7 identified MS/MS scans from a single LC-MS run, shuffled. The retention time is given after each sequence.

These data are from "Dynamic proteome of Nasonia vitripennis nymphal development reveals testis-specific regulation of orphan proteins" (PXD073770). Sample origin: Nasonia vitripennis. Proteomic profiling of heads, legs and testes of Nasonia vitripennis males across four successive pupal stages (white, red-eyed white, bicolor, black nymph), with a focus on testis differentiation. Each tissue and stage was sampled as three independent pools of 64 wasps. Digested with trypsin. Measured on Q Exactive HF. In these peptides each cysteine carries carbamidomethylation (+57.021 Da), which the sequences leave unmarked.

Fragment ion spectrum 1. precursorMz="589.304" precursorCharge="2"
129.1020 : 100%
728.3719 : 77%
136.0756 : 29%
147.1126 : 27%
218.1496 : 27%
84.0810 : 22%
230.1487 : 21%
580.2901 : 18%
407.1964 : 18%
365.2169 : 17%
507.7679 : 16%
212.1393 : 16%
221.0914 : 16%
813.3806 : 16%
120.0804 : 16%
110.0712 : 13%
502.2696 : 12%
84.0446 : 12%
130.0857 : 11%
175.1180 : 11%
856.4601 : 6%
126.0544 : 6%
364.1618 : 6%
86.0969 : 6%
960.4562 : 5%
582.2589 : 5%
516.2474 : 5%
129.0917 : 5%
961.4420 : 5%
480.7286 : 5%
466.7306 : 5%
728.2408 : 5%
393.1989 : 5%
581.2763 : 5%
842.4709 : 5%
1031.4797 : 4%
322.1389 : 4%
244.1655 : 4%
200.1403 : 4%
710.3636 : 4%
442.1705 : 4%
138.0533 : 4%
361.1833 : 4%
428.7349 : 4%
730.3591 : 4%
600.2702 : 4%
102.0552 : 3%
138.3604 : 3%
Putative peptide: YGTKPEHFAK
Certainty: 99%
Could also be: none
Identified fragments: 84.04 (E-H2O immonium) | 84.08 (K-NH3 immonium) | 102.06 (E immonium) | 110.07 (H immonium) | 120.08 (F immonium) | 129.10 (y1-H2O) | 130.09 (y1-NH3) | 136.08 (Y immonium) | 147.11 (y1) | 200.14 (y2-H2O) | 212.14 (TK-H2O internal) | 218.15 (y2) | 221.09 (b2) | 230.15 (TK internal) | 322.14 (b3) | 364.16 (PEH internal) | 365.22 (y3) | 407.20 (b7++) | 428.73 (y7++) | 480.73 (b8++) | 502.27 (y4) | 507.77 (y9++) | 516.25 (b9++) | 580.29 (p-H2O++) | 710.36 (y6-H2O) | 728.37 (y6) | 813.38 (b7) | 856.46 (y7) | 960.46 (b8) | 1031.48 (b9)
RT (min): 12.4

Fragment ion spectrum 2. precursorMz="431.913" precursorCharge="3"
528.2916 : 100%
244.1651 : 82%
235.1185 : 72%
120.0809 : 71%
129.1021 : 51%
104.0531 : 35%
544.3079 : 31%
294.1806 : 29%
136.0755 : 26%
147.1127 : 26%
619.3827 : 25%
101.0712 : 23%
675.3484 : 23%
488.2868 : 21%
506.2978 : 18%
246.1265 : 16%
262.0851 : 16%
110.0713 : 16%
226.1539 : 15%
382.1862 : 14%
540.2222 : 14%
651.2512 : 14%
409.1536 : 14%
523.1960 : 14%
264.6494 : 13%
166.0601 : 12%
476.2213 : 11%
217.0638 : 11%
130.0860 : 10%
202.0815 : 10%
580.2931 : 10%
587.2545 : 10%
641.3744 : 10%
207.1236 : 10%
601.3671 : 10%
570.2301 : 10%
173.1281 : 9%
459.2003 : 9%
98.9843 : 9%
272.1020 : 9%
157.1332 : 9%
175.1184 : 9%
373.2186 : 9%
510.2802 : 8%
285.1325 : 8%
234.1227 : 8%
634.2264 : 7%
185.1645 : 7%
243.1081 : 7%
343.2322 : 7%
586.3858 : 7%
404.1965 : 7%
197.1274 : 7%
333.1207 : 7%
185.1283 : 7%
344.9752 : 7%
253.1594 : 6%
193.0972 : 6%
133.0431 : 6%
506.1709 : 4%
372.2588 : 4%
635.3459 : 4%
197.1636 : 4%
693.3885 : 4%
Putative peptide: KLYTLMSNVPK
Certainty: 99%
Could also be: none
Identified fragments: 104.05 (M immonium) | 129.10 (y1-H2O) | 130.09 (y1-NH3) | 136.08 (Y immonium) | 147.11 (y1) | 226.15 (y2-H2O) | 244.17 (y2) | 333.12 (MSN internal) | 343.23 (y3) | 488.29 (b4-H2O) | 506.30 (b4) | 544.31 (y5) | 601.37 (b5-H2O) | 619.38 (b5) | 675.35 (y6)
Probable co-eluting peptide: M[Oxidation]NFNQLPHFK [z=3] - 262.09 (b2) | 294.18 (y2) | 409.15 (b3) | 523.20 (b4) | 528.29 (y4) | 641.37 (y5) | 651.25 (b5)
RT (min): 45.3

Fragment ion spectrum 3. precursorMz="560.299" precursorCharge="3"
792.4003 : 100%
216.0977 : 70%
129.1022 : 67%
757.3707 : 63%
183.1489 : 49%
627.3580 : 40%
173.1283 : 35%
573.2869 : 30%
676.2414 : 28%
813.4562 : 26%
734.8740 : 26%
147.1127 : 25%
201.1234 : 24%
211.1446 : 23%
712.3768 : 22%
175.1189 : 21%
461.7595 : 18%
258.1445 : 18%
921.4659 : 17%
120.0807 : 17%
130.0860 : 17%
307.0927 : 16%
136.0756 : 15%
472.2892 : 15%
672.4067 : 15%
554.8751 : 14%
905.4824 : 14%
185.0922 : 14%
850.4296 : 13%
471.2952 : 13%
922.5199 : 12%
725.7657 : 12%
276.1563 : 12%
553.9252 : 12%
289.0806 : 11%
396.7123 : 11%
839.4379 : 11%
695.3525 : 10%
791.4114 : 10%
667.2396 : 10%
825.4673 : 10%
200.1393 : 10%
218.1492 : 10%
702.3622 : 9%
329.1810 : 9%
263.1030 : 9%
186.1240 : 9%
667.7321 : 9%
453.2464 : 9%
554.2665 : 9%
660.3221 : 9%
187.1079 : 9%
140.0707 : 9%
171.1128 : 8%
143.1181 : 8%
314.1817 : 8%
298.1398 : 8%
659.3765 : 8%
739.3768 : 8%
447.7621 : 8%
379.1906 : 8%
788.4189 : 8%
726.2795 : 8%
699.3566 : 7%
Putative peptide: PLAKDFLHPSPAEEK
Certainty: 99%
Could also be: none
Identified fragments: 120.08 (F immonium) | 129.10 (y1-H2O) | 130.09 (y1-NH3) | 147.11 (y1) | 183.15 (a2) | 211.14 (b2) | 258.14 (y2-H2O) | 276.16 (y2) | 298.14 (PAE internal) | 379.19 (y7++) | 453.25 (b8-NH3++) | 461.76 (b8++) | 573.29 (y5) | 660.32 (y6) | 699.36 (y12++) | 702.36 (b13++) | 734.87 (y13++) | 757.37 (y7) | 791.41 (y14++) | 905.48 (b8-NH3) | 922.52 (b8)
RT (min): 37.2

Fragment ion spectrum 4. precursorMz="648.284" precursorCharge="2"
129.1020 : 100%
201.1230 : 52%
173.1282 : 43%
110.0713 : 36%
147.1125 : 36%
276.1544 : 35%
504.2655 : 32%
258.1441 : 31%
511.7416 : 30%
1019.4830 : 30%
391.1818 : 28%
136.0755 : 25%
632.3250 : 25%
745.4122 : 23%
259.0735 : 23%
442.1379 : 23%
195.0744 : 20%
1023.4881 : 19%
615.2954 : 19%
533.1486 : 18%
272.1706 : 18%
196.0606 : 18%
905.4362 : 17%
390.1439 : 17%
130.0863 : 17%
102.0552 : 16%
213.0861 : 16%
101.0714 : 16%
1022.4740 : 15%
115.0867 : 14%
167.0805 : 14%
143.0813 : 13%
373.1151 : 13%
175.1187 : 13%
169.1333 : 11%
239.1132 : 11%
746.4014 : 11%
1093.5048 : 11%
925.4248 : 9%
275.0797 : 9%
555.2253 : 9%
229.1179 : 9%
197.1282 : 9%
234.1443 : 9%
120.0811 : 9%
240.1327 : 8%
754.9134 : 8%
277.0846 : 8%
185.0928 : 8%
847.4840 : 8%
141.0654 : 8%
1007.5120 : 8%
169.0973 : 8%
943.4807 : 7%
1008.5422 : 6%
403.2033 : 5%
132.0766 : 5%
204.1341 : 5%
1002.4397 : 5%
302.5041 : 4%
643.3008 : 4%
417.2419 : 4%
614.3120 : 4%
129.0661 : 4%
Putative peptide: EM[Oxidation]NCLQLDEK
Certainty: 99%
Could also be: none
Identified fragments: 101.07 (Q immonium) | 102.06 (a1) | 129.10 (y1-H2O) | 130.09 (y1-NH3) | 147.11 (y1) | 213.09 (b2-CH4SO) | 258.14 (y2-H2O) | 259.07 (b2-H2O) | 276.15 (y2) | 277.08 (b2) | 373.12 (b3-H2O) | 391.18 (y3) | 504.27 (y4) | 533.15 (b4-H2O) | 614.31 (y5-H2O) | 615.30 (y5-NH3) | 632.33 (y5) | 745.41 (y6) | 905.44 (y7) | 1019.48 (y8)
RT (min): 32.7

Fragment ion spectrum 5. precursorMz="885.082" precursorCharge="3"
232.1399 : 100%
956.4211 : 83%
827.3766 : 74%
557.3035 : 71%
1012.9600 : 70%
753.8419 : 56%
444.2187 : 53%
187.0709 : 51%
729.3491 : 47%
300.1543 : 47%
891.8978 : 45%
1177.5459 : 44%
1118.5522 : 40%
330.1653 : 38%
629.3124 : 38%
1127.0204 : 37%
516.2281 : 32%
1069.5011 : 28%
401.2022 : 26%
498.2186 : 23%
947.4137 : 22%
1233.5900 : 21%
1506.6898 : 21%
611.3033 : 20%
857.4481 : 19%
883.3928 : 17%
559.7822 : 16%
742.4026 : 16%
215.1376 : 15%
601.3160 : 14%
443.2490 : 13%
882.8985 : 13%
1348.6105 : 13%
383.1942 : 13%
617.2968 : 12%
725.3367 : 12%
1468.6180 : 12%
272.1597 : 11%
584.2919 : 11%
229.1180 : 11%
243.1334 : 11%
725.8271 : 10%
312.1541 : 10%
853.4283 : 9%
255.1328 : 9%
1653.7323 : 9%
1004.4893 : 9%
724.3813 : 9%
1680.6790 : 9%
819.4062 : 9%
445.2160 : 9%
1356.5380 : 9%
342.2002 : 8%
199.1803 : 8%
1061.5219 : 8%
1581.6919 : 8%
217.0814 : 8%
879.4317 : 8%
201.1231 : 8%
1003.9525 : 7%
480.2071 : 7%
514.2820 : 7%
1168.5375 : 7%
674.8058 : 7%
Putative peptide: DALTDLLEEFGTDDGGFKGDLPDGR
Certainty: 99%
Could also be: none
Identified fragments: 187.07 (b2) | 201.12 (DL-CO internal) | 215.14 (LT internal) | 217.08 (TD internal) | 229.12 (DL internal) | 232.14 (y2) | 243.13 (LE internal) | 272.16 (a3) | 300.15 (b3) | 312.15 (LTD-H2O internal) | 330.17 (LTD internal) | 342.20 (DLL internal) | 383.19 (b4-H2O) | 401.20 (b4) | 443.25 (LTDL internal) | 444.22 (y4) | 498.22 (b5-H2O) | 516.23 (b5) | 557.30 (y5) | 559.78 (y11++) | 601.32 (a6) | 611.30 (b6-H2O) | 617.30 (y12++) | 629.31 (b6) | 674.81 (y13++) | 724.38 (b7-H2O) | 725.34 (y14++) | 729.35 (y7) | 742.40 (b7) | 753.84 (y15++) | 827.38 (y16++) | 853.43 (b8-H2O) | 857.45 (y8) | 882.90 (y17-H2O++) | 883.39 (y17-NH3++) | 891.90 (y17++) | 947.41 (y18-H2O++) | 956.42 (y18++) | 1003.95 (y19-H2O++) | 1012.96 (y19++) | 1069.50 (y20++) | 1118.55 (y11) | 1127.02 (y21++) | 1168.54 (y22-H2O++) | 1177.55 (y22++) | 1233.59 (y12) | 1348.61 (y13) | 1506.69 (y15) | 1653.73 (y16)
RT (min): 90.3

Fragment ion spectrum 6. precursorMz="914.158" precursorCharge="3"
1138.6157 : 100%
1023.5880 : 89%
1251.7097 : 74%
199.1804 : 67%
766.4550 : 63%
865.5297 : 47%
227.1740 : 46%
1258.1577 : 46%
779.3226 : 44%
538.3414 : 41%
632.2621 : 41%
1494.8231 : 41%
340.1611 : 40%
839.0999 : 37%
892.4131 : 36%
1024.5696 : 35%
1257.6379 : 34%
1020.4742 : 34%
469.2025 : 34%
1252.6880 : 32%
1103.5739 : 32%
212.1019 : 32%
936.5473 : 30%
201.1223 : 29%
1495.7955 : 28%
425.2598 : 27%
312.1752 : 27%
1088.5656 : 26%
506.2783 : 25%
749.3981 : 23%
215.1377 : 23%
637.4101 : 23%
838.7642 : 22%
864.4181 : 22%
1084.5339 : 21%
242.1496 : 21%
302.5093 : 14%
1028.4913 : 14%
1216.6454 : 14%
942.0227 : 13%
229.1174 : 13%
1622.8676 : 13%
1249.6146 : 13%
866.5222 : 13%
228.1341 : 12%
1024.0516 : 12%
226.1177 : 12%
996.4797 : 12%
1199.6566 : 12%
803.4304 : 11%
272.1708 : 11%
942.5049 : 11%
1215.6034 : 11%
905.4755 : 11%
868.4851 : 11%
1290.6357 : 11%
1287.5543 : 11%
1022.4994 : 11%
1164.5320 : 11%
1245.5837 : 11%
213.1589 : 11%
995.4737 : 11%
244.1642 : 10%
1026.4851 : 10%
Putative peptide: IIPNQEYFLQGSVLDSAVEVLLHR
Certainty: 99%
Could also be: none
Identified fragments: 199.18 (a2) | 201.12 (LD-CO internal) | 212.10 (PN internal) | 213.16 (VL internal) | 227.17 (b2) | 229.12 (LD internal) | 242.15 (LQ internal) | 312.18 (y2) | 340.16 (PNQ internal) | 425.26 (y3) | 469.20 (PNQE internal) | 538.34 (y4) | 632.26 (PNQEY internal) | 637.41 (y5) | 766.46 (y6) | 803.43 (y15-NH3++) | 838.76 (y22+++) | 839.10 (y22+++ isotope) | 865.53 (y7) | 868.49 (y16++) | 936.55 (y8) | 942.02 (y17++) | 1023.59 (y9) | 1138.62 (y10) | 1251.71 (y11) | 1257.64 (y22++) | 1494.82 (y14) | 1622.87 (y15)
RT (min): 89.2

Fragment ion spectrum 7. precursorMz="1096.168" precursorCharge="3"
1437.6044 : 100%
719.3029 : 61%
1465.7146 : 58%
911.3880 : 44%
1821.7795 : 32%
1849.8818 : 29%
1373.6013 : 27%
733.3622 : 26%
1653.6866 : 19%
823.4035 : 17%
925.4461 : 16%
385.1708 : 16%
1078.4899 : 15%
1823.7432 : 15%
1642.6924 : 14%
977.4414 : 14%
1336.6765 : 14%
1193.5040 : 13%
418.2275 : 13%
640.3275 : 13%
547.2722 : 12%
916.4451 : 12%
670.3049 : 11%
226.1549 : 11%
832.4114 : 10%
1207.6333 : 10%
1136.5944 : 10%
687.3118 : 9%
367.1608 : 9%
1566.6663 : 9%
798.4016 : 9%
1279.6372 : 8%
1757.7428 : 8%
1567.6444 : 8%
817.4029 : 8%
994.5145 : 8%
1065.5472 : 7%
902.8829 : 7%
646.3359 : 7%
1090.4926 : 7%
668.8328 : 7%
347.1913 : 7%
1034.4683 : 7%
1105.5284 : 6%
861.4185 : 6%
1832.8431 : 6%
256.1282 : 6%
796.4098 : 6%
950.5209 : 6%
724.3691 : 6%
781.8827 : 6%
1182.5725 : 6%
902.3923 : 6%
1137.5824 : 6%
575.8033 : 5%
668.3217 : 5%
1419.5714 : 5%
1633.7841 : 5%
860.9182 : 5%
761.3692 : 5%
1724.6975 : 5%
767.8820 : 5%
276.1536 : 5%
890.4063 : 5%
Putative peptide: DAPKEEKPVAAAEEPASEPM[Oxidation]DTSEDVEAAEK
Certainty: 99%
Could also be: none
Identified fragments: 226.15 (PK internal) | 256.13 (a3) | 276.15 (y2) | 347.19 (y3) | 385.17 (EPAS internal) | 418.23 (y4) | 547.27 (y5) | 646.34 (y6) | 668.83 (b13++) | 670.30 (b6) | 719.30 (y13++) | 724.37 (b14-H2O++) | 733.36 (b14++) | 761.37 (y7) | 781.88 (b15++) | 798.40 (b7) | 817.40 (b16++) | 860.92 (b17++) | 861.42 (b17++ isotope) | 890.41 (y8) | 902.39 (y17-H2O++) | 902.88 (y17-NH3++) | 911.39 (y17++) | 916.45 (b18-H2O++) | 925.45 (b18++) | 977.44 (y9) | 994.51 (b9) | 1065.55 (b10) | 1078.49 (y10) | 1090.49 (p-NH3+++) | 1136.59 (b11) | 1193.50 (y11) | 1207.63 (b12) | 1336.68 (b13) | 1373.60 (y26++) | 1419.57 (y13-H2O) | 1437.60 (y13) | 1465.71 (b14) | 1566.67 (y14) | 1633.78 (b16) | 1653.69 (y15) | 1724.70 (y16) | 1821.78 (y17) | 1832.84 (b18-NH3) | 1849.88 (b18)
RT (min): 37.2